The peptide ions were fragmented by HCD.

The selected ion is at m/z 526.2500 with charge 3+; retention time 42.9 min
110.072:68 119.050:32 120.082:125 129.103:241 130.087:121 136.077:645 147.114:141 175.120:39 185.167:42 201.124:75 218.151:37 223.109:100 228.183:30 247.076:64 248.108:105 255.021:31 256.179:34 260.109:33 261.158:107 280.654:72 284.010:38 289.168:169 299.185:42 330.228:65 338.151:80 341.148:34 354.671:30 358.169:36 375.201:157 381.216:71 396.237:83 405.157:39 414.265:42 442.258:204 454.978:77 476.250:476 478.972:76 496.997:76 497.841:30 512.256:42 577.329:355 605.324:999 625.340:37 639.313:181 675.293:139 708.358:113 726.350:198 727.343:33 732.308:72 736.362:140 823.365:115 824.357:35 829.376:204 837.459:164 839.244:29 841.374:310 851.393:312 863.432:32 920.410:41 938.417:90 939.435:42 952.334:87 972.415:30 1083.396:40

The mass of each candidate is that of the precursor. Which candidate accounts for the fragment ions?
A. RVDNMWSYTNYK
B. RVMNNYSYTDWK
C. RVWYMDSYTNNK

C - RVWYMDSYTNNK. Compare the matched b and y ions: 2 for A, 2 for B and 14 for C.

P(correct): 99%
Peak annotations: 605.324 b4; 136.077 Y immonium; 476.250 y4; 577.329 a4; 851.393 b6; 841.374 y7; 129.103 y1-H2O; 442.258 b3; 726.350 y6; 639.313 y5; 375.201 y3; 147.114 y1; 736.362 b5; 120.082 b2-NH3 2+; 130.087 y1-NH3; 823.365 y7-H2O; 261.158 y2; 938.417 b7; 247.076 int MD; 414.265 a3; 920.410 b7-H2O; 256.179 b2; 972.415 y8; 354.671 y6-H2O 2+; 228.183 a2